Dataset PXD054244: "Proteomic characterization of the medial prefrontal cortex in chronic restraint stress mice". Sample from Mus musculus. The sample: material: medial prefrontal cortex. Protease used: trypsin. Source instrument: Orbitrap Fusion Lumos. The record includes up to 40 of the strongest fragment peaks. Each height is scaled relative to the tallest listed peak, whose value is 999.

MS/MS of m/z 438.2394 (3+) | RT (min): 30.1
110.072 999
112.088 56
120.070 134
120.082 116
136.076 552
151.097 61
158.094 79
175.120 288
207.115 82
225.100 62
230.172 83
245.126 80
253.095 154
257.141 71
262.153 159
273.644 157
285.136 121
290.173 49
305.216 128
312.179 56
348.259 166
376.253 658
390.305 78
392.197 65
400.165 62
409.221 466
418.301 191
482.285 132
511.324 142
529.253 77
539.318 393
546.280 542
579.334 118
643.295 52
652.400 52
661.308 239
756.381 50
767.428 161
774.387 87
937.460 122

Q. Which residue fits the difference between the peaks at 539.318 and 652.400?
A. That is a gap of 113.082, so it matches leucine or isoleucine (L/I) (residue mass 113.084).

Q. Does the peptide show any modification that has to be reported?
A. Yes, the peptide has a TMTpro tag on the N-terminus.

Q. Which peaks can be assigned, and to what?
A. 175.120 y1, 262.153 y2, 409.221 y3, 546.280 y4, 273.644 y4 2+, 661.308 y5, 774.387 y6, 937.460 y7, 376.253 b1, 539.318 b2, 652.400 b3, 767.428 b4, 158.094 y1-NH3, 245.126 y2-NH3, 392.197 y3-NH3, 529.253 y4-NH3, 643.295 y5-H2O, 756.381 y6-H2O, 348.259 a1, 511.324 a2, 225.100 int. DH-CO, 253.095 int. DH, 257.141 int. HF-CO, 285.136 int. HF, 400.165 int. DHF, 110.072 immonium H, 112.088 immonium R-NH3, 120.082 immonium F, 136.076 immonium Y, 305.216 intact tag

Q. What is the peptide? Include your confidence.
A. [+304.2071]-AYLDHFSR 99%

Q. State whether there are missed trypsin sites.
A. Missed sites: 0.